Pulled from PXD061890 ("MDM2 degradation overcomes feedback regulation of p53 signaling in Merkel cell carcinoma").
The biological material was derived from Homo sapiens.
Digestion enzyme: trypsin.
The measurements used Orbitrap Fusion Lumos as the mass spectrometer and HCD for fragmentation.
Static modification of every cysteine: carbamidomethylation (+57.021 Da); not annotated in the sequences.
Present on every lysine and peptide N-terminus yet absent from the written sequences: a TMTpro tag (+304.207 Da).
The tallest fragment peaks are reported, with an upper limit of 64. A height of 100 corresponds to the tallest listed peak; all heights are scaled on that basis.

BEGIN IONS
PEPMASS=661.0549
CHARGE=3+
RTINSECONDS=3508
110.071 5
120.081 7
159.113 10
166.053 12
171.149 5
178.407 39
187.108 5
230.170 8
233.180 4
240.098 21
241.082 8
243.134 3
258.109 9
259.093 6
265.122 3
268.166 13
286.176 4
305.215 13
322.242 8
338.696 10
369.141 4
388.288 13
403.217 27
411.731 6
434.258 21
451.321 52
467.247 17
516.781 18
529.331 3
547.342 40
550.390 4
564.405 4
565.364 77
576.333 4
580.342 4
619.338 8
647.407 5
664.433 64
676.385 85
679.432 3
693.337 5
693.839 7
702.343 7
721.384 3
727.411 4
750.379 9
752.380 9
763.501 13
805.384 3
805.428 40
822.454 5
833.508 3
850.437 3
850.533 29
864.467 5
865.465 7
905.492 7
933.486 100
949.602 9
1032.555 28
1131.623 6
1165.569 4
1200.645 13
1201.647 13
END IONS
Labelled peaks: y1 = 451.32, y2 = 565.36, y3 = 664.43, y4 = 763.50, y5 = 850.53, y6 = 949.60, b1 = 434.26, b2 = 547.34, b3 = 676.39, b4 = 805.43, b5 = 933.49, b6 = 1032.56, b7 = 1131.62, y3-NH3 = 647.41, y5-NH3 = 833.51, b2-H2O = 529.33, b8-H2O = 1200.65, a5 = 905.49, int(VS-CO) = 159.11, int(VS) = 187.11, int(EQ-H2O) = 240.10, int(EE-H2O) = 241.08, int(LE) = 243.13, int(EQ) = 258.11, int(EE) = 259.09, int(VVS-H2O) = 268.17, int(VVS) = 286.18, whole tag = 305.22, b8-H2O M+1 = 1201.65
Proposed sequence: ELEEQVVSVVNK - 0.99
PTMs: only the fixed ones
Monoisotopic mass: 1980.1389 Da
Mass error: +2.0 ppm
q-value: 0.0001
Protein's organism: Homo sapiens
Residues the ladder does not order: none